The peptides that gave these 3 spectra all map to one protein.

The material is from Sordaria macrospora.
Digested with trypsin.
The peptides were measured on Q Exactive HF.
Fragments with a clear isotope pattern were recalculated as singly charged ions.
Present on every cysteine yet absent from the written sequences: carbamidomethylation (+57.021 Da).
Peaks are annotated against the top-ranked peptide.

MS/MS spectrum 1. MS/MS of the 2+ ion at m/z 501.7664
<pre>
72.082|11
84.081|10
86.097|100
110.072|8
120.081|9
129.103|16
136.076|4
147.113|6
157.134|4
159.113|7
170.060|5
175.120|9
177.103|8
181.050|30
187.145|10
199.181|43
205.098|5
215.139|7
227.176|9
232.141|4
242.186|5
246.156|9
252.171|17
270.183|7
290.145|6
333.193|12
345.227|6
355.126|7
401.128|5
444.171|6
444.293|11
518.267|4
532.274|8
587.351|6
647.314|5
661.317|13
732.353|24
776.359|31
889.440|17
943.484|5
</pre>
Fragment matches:
y1 +K 147.11
y2 +W 333.19
y4 +NA 518.27
y5 +E 647.31
y6 +E 776.36
y7 +L 889.44
b2 +IL 227.18
y1-H2O 129.10
a2 199.18
internal EENA 444.17
imm K-NH3 84.08
imm L/I 86.10
Proposed sequence: ILEENAWK
P(correct): 0.99

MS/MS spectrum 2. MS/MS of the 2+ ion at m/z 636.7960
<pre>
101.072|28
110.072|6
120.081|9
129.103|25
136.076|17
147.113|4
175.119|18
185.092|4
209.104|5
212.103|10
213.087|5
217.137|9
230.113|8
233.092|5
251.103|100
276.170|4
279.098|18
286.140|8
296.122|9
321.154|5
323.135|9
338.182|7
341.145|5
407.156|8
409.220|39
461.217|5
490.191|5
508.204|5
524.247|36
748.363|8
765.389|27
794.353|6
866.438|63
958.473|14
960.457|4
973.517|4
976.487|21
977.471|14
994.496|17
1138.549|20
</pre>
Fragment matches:
y1 +R 175.12
y2 +Y 338.18
y3 +A 409.22
y4 +D 524.25
y6 +QI 765.39
y7 +T 866.44
y8 +Q 994.50
b2 +DY 279.10
b3 +Q 407.16
b4 +T 508.20
y2-NH3 321.15
y6-NH3 748.36
y8-H2O 976.49
y8-NH3 977.47
b4-H2O 490.19
a2 251.10
internal QT-H2O 212.10
internal QT 230.11
imm Q 101.07
imm Y 136.08
Proposed sequence: DYQTQIDAYR
P(correct): 0.99

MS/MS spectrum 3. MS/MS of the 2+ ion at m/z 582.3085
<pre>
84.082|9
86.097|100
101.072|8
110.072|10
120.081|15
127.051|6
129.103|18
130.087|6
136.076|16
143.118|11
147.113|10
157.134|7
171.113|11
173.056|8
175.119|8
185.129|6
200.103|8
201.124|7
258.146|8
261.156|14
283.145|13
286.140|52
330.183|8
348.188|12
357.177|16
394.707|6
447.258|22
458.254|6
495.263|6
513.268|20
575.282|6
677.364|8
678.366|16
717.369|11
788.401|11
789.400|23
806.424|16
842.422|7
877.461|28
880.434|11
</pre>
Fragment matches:
y1 +R 175.12
y5 717.37
y6 +Y 880.43
b2 +GL 171.11
b4 +LY 447.26
b8²⁺ 495.26
a2 143.12
imm L/I 86.10
imm H 110.07
imm Y 136.08
Proposed sequence: GLLYYEHLR
P(correct): 0.90

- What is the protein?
  Eukaryotic translation initiation factor 3 subunit C (NIP1, A0A8S8ZJD4).

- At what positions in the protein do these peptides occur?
  DYQTQIDAYR (195-204), GLLYYEHLR (423-431), ILEENAWK (464-471).

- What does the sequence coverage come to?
  27 of the 876 residues, or 3%.